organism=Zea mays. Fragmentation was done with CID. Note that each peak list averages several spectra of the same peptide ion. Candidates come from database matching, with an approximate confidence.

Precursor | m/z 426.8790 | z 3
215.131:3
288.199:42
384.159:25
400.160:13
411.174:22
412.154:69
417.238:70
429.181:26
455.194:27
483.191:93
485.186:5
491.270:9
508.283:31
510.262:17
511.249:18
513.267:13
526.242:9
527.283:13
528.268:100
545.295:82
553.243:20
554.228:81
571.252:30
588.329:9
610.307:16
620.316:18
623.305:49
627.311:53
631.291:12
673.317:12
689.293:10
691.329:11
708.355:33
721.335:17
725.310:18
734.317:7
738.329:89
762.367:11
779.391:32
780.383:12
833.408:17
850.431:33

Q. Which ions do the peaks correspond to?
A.
  288.199 y2
  411.174 b3-H2O
  412.154 b3-NH3
  417.238 y3
  429.181 b3
  483.191 b4-NH3
  527.283 y4-H2O
  528.268 y4-NH3
  545.295 y4
  553.243 b5-H2O
  554.228 b5-NH3
  571.252 b5
  691.329 y5-NH3
  708.355 y5
  734.317 b6
  762.367 y6-NH3
  779.391 y6
  780.383 y6 13C
  833.408 y7-NH3
  850.431 y7

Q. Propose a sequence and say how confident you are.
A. QYHAAYQELR
Confidence in the match: very high
Competing matches: none

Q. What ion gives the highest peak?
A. The ion y4-NH3 accounts for m/z 528.268: the last 4 residues (QELR), charge 1+ after loss of ammonia.

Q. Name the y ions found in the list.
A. y2, y3, y4, y5, y6 and y7.